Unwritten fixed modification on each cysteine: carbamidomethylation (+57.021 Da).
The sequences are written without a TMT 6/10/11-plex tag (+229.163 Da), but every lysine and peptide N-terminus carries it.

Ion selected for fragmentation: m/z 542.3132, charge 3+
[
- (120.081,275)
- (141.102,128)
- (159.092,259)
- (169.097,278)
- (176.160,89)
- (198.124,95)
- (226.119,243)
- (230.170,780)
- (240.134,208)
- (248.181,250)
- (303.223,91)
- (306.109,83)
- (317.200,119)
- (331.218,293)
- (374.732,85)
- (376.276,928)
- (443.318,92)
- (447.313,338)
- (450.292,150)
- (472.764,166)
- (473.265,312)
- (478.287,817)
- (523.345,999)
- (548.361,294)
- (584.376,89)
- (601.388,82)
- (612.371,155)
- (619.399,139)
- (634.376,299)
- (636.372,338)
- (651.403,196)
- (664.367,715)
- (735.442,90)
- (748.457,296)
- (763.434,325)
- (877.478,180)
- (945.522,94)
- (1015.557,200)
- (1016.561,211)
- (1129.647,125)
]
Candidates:
1. TFWVNPQFK: confident, 99%
Molecular formula: C74[13C]8H119N15[15N]2O17
Calculated monoisotopic mass: 1623.9179 Da
Intensity explained: 68%
Bond coverage: 8 of 8
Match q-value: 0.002
Source protein: Calpain-1 catalytic subunit (CAPN1, P07384)
Organism: Homo sapiens
Observed mass: 1623.918 Da
Specificity: one end was not made by the enzyme
Order not fixed by the main ion series: none
Ion assignments:
* 376.276 = y(1)
* 523.345 = y(2)
* 651.403 = y(3)
* 748.457 = y(4)
* 374.732 = y(4)(2+)
* 331.218 = b(1)
* 478.287 = b(2)
* 664.367 = b(3)
* 763.434 = b(4)
* 877.478 = b(5)
* 634.376 = y(3)-NH3
* 303.223 = a(1)
* 450.292 = a(2)
* 636.372 = a(3)
* 735.442 = a(4)
* 198.124 = int(PQ-CO)
* 226.119 = int(PQ)
* 120.081 = F immonium
* 159.092 = W immonium
* 230.170 = cleaved tag

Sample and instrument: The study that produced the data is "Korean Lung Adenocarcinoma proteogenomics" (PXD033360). The sample originates from Homo sapiens. The sample: material: lung tissue; clinical group: never-smoker lung adenocarcinoma without EGFR or ALK alteration; extract: tryptic peptides, high-pH reversed-phase fraction, global proteome; fraction: 5. Enzyme used for proteolysis: trypsin. The measurements used Q Exactive as the mass spectrometer and HCD for fragmentation.